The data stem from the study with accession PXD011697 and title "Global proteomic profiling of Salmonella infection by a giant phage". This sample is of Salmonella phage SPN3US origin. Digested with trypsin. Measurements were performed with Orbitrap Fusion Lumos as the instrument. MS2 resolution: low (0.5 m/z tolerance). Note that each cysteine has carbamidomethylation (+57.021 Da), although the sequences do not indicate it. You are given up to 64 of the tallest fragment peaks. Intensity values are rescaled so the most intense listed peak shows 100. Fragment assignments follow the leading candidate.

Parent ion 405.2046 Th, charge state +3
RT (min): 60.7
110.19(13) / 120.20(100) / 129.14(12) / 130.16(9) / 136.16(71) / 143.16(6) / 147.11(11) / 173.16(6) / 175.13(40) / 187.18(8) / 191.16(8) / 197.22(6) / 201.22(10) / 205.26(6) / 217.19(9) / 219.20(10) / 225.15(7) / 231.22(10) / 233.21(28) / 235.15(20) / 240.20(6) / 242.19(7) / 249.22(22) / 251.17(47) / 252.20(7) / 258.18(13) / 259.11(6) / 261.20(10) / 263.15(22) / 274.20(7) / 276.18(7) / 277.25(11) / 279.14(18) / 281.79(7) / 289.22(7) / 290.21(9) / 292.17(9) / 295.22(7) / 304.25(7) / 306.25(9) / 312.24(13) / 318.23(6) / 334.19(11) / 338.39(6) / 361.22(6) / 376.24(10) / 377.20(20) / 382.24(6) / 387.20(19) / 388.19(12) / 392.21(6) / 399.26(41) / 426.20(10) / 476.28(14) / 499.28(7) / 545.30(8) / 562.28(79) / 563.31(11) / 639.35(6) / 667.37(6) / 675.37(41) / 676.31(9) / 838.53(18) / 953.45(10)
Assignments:
120.20 imm(F)
562.28 y4
136.16 imm(Y)
675.37 y5
399.26 y3
175.13 y1
233.21 a2
838.53 y6
312.24 y2
110.19 imm(H)
563.31 y4+i
261.20 b2
376.24 b3
953.45 y7
676.31 y5+i
545.30 y4-NH3
295.22 y2-NH3
281.79 y4^2
382.24 y3-NH3
338.39 y5^2
ID: LFDYLYSHR
Estimated confidence: confident, 99%
Elemental formula: C58H80N14O15
Precursor mass error: -0.6 ppm
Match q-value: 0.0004
Observed mass: 1212.592 Da